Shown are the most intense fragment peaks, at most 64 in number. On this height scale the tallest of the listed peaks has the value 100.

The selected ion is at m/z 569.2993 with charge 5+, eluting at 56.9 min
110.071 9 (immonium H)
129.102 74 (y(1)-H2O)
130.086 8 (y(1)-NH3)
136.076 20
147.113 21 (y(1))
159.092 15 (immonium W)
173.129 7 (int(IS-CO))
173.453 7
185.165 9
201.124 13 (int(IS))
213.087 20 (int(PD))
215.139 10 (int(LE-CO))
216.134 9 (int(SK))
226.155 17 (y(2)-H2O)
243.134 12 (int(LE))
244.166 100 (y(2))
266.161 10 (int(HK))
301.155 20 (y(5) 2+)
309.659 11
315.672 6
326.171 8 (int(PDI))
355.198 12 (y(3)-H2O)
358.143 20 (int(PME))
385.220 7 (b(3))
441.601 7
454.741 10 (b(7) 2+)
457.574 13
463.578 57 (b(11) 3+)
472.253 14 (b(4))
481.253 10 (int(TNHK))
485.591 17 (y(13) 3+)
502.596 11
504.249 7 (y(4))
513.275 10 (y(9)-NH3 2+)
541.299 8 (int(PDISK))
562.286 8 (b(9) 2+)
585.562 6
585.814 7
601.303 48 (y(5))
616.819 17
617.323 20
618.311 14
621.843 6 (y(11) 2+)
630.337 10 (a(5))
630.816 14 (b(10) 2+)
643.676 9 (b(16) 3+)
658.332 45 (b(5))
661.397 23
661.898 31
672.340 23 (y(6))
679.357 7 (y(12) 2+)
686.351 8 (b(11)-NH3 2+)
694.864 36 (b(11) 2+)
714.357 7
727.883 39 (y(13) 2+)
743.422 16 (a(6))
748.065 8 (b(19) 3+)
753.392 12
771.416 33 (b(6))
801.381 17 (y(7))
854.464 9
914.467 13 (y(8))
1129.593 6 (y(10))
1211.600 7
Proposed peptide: RVESWIHTNHKPDISKLEAPMEPK, probability 99%
Calculated monoisotopic mass: 2841.4596 Da; Error: +0.2 ppm; Protein match: Fumarate reductase iron-sulfur subunit (frdB, A0AA86ALI7); Taxon: Sulfurospirillum multivorans; Precursor neutral mass: 2841.460 Da

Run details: Species in the dataset: Sulfurospirillum multivorans and Sulfurospirillum cavolei NBRC 109482. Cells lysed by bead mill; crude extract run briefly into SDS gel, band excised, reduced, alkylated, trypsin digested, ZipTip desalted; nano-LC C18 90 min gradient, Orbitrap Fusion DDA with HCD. Proteins were proteolysed with trypsin. The fragmentation method was HCD, and the measurements were made on Orbitrap Fusion.